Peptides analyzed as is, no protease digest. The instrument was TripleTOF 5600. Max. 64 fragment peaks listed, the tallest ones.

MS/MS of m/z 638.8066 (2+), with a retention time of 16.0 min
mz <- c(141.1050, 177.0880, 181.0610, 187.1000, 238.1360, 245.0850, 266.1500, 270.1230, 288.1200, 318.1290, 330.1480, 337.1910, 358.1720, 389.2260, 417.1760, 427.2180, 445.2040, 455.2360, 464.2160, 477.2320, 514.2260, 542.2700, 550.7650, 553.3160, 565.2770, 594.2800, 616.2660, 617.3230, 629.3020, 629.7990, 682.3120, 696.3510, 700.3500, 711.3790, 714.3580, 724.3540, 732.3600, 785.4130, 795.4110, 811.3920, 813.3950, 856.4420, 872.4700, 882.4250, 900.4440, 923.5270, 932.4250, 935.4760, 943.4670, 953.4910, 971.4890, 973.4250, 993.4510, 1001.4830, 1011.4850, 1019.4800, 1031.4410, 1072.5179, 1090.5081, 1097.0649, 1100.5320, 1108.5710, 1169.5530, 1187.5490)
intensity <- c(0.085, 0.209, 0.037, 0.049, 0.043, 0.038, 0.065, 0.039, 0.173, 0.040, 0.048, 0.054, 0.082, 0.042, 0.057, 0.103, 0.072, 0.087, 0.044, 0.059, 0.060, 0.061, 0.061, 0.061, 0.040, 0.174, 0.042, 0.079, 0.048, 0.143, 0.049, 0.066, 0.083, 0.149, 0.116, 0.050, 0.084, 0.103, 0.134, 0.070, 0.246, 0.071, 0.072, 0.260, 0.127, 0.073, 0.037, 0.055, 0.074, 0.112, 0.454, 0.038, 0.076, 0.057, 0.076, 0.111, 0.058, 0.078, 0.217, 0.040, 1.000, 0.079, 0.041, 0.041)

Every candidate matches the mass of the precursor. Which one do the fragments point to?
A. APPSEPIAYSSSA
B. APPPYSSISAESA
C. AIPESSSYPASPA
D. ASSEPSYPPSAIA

Option B: APPPYSSISAESA. Per candidate, the matched b and y ions number 7 for A, 10 for B, 3 for C and 1 for D.

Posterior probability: 0.99
Peaks accounted for: [(141.1050, "a2+"), (177.0880, "y2+"), (266.1500, "b3+"), (288.1200, "y3-H2O+"), (358.1720, "internal PPY"), (445.2040, "internal PPYS"), (455.2360, "internal PPPY"), (464.2160, "y5+"), (542.2700, "internal PPPYS"), (629.3020, "internal PPPYSS"), (629.7990, "prec-H2O++"), (682.3120, "b7-H2O+"), (700.3500, "b7+"), (785.4130, "a8+"), (795.4110, "b8-H2O+"), (813.3950, "b8+"), (882.4250, "b9-H2O+"), (900.4440, "b9+"), (953.4910, "b10-H2O+"), (971.4890, "b10+"), (993.4510, "y10-H2O+"), (1011.4850, "y10+"), (1090.5081, "y11-H2O+"), (1100.5320, "b11+"), (1169.5530, "b12-H2O+"), (1187.5490, "b12+")]